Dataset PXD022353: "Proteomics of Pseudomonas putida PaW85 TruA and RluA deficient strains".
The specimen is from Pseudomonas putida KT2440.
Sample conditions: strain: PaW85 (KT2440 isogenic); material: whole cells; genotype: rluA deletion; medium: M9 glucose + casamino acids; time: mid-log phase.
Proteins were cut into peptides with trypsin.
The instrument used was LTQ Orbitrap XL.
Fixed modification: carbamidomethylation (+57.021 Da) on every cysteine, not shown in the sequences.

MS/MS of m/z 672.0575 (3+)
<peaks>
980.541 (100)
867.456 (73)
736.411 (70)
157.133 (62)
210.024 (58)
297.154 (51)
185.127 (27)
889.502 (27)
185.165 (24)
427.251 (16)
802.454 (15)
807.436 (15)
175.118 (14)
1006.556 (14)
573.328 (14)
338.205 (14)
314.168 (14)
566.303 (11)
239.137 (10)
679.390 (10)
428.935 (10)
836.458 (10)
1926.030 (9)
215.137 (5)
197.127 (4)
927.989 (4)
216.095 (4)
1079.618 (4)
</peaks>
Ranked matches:
1) ALELVPAQLVLMGLMFLR: 99%
Formula: C94H160N22O22S2
Monoisotopic mass: 2013.1519 Da
Precursor mass error: -0.6 ppm
Matched intensity: 66%
Cleavages seen: 10 of 17
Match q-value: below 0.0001
Source protein: UPF0502 protein PP_2442 (PP_2442, Q88K50)
Organism: Pseudomonas putida
Stretches of unproven order: A1-L2, V5-L9, M15-L17
Identified fragments: 980.541 is y8; 867.456 is y7; 736.411 is y6; 157.133 is a2; 297.154 is int(PAQ); 185.127 is b2; 427.251 is b4; 175.118 is y1; 314.168 is b3; 566.303 is y4; 679.390 is y5; 197.127 is int(VP); 1079.618 is y9